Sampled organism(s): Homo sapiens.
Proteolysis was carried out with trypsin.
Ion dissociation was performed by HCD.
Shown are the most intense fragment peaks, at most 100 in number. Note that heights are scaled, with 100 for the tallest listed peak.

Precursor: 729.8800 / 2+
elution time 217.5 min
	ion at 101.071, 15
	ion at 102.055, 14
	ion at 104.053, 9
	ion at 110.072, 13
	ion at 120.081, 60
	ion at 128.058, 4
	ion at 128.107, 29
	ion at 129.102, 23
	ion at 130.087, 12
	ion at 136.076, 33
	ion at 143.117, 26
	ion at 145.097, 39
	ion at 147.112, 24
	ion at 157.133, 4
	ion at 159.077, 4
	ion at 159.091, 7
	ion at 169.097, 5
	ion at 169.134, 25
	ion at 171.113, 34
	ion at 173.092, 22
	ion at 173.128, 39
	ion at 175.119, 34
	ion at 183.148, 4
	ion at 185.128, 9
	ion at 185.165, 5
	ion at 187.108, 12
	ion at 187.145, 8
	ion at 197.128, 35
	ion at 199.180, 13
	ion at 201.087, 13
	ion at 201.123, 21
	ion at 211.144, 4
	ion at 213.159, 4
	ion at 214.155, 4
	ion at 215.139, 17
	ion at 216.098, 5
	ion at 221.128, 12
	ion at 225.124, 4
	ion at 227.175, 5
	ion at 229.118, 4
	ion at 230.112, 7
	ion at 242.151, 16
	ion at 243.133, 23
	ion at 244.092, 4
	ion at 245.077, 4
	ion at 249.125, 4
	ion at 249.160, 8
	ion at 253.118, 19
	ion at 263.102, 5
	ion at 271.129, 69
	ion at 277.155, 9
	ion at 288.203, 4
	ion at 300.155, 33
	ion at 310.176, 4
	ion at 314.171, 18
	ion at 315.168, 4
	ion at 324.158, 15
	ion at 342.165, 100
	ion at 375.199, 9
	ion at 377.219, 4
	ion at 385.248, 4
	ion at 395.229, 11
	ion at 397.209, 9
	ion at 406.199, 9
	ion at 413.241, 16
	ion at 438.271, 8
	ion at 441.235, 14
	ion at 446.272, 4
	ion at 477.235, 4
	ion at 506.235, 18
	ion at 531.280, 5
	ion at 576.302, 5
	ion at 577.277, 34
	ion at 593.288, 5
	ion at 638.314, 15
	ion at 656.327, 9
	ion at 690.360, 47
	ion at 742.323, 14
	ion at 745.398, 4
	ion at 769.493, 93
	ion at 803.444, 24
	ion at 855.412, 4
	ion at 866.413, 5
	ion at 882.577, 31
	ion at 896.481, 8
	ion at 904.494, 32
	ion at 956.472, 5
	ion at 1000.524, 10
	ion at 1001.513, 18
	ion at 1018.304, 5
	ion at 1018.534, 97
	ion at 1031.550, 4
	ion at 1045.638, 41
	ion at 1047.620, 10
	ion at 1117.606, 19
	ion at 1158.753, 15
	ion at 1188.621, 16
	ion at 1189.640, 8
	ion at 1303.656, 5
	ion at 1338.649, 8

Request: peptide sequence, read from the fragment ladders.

For precursor m/z 729.8800 and charge 2+: neutral mass 1457.745 Da.

With water plus a proton (19.018) as the starting point, the y ladder from the C-terminus reads:
y1 175.119: +156.101 = R
y3 375.199: +200.080 = perhaps A + E (order unknown)
y4 506.235: +131.036 = M
y5 577.277: +71.042 = A
y6 690.360: +113.083 = L/I
y7 803.444: +113.084 = L/I
y8 904.494: +101.050 = T
y9 1018.534: +114.040 = N
y10 1117.606: +99.072 = V
y12 1303.656: +186.050 = perhaps A + D, or E + G (order unknown)
Remainder from the last y ion to MH+: 155.10 = L/I with the terminal +42.01

b series, read from the N-terminus, starting from a proton (1.007):
b? 271.129: +270.122 = a gap (residues unknown)
b? 342.165: +71.036 = A
b? 441.235: +99.070 = V
b? 656.327: +215.092 = perhaps N + T, or Q + S (order unknown)

Across the two ladders, b 271.129 to the complement of y 1303.656: 115.03 = D

Combined: [Acetyl]-LDAVNTLLAM<200.080>R. These steps give only the mass of each gap. L = Leu or Ile.

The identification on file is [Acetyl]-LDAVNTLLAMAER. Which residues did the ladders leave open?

200.080 = AE (calculated 200.080)
The peptide's calculated mass is 1457.755 Da.

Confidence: 0.99
Ion assignments: 102.055 (E immonium) | 104.053 (M immonium) | 128.107 (a1) | 157.133 (LA-CO internal) | 173.092 (AE-CO internal) | 175.119 (y1) | 185.128 (LA internal) | 187.145 (TL-CO internal) | 197.128 (TL-H2O internal) | 199.180 (LL-CO internal) | 201.087 (AE internal) | 215.139 (TL internal) | 216.098 (NT internal) | 227.175 (LL internal) | 243.133 (a2) | 253.118 (b2-H2O) | 271.129 (b2) | 314.171 (a3) | 315.168 (VNT internal) | 324.158 (b3-H2O) | 342.165 (b3) | 375.199 (y3) | 441.235 (b4) | 506.235 (y4) | 577.277 (y5) | 638.314 (b6-H2O) | 656.327 (b6) | 690.360 (y6) | 803.444 (y7) | 904.494 (y8) | 1000.524 (y9-H2O) | 1001.513 (y9-NH3) | 1018.534 (y9) | 1117.606 (y10) | 1303.656 (y12)
Further peaks fit a co-eluting peptide: VAELYLPLLSIAR [z=2] - 171.113 (b2) | 300.155 (b3) | 413.241 (b4) | 446.272 (y4) | 576.302 (b5) | 769.493 (y7) | 882.577 (y8) | 1045.638 (y9)